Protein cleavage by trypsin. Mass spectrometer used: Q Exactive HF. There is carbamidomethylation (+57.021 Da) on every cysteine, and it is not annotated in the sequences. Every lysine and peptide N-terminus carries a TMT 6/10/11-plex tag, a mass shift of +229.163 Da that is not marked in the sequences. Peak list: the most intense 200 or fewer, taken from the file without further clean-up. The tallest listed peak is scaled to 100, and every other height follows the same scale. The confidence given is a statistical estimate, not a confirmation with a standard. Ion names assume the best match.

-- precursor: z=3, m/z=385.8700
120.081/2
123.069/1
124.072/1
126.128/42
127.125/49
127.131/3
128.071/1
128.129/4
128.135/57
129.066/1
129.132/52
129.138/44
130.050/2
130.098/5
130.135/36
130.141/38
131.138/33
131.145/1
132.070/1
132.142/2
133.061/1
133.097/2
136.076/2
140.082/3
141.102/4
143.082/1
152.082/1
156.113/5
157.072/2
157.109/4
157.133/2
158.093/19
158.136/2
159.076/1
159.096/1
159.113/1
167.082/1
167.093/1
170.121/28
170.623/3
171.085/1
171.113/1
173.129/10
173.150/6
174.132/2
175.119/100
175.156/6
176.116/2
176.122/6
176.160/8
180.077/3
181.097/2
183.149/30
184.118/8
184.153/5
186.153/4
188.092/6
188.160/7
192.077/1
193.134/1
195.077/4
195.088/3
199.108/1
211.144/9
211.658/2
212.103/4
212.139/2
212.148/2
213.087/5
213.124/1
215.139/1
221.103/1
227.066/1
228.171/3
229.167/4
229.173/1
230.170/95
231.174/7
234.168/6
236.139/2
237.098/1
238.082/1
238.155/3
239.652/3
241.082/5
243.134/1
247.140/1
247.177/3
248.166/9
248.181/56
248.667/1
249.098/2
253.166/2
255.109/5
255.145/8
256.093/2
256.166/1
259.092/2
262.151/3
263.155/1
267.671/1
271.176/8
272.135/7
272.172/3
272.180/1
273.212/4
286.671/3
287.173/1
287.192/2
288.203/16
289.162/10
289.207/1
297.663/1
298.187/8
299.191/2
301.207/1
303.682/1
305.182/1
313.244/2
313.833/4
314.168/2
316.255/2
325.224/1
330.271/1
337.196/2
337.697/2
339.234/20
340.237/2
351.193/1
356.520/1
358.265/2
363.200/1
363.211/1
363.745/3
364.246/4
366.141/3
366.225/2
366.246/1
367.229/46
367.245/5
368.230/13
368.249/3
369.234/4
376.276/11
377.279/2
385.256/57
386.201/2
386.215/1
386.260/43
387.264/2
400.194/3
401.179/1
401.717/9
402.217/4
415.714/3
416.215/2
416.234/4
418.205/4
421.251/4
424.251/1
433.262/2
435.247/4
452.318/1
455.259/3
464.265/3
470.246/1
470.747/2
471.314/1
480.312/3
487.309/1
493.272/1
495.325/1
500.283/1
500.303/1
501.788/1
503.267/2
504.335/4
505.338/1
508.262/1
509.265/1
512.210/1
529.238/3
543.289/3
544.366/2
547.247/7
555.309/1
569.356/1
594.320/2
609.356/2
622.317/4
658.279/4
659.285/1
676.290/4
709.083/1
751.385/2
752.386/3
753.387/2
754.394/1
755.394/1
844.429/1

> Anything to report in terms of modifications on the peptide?
Negative.

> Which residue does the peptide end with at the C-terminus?
Arginine, written R.

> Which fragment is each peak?
y1 (175.12), y2 (289.16), y3 (418.21), y4 (547.25), y5 (676.29), b1 (367.23), b1^2+ (184.12), b2 (480.31), b3 (609.36), b3^2+ (305.18), y1-18 (157.11), y1-17 (158.09), y2-17 (272.14), y3-18 (400.19), y3-17 (401.18), y4-18 (529.24), y5-18 (658.28), a1 (339.23), a2 (452.32), intact tag (230.17), reporter ion (126.13), reporter ion (127.13), reporter ion (127.13), reporter ion (128.13), reporter ion (128.14), reporter ion (129.13), reporter ion (129.14), reporter ion (130.14), reporter ion (130.14), reporter ion (131.14), reporter ion (131.15), reporter ion isotope (132.14), y1-17 isotope (159.10), y1 isotope (176.12), intact tag isotope (231.17), a1 isotope (340.24), b1 isotope (368.23), b1 2nd isotope (369.23), y5-18 isotope (659.29)

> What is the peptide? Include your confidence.
#1 HLEEENR (99%)